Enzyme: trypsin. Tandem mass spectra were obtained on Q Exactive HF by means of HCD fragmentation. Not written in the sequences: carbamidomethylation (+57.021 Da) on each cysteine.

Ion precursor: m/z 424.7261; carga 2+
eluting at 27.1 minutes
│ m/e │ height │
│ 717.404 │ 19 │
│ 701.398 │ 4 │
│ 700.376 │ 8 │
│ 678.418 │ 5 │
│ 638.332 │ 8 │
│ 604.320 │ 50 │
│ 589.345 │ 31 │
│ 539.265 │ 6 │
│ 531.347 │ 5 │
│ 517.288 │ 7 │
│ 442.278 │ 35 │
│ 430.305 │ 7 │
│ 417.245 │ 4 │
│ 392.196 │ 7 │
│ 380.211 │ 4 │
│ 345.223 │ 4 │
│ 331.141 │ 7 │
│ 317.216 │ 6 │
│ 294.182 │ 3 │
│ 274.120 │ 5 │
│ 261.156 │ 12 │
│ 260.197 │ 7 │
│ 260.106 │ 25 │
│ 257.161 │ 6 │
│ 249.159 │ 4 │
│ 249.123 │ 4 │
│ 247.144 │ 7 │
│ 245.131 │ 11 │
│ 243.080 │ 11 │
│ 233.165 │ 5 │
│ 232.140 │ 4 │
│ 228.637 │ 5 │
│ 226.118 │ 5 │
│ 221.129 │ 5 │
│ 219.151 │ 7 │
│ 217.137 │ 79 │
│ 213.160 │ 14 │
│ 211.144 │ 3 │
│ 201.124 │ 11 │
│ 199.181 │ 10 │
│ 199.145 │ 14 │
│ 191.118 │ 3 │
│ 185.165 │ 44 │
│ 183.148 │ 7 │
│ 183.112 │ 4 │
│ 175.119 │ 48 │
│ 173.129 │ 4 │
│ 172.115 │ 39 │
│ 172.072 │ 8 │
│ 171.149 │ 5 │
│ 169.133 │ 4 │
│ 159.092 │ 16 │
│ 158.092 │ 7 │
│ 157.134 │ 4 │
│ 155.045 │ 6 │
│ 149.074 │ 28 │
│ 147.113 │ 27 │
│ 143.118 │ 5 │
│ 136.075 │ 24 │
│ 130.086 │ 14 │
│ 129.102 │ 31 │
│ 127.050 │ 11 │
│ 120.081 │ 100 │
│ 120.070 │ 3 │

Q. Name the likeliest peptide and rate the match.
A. MQFPIGR [confident]

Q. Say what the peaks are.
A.
  120.081 imm. F
  175.119 y1
  442.278 y4
  589.345 y5
  260.106 b2
  717.404 y6
  243.080 b2-NH3
  700.376 y6-NH3
  158.092 y1-NH3
  232.140 y2
  345.223 y3

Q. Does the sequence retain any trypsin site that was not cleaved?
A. No missed cleavages.

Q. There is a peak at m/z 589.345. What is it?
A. m/z 589.345 = y5; the last 5 residues (FPIGR), charge 1+.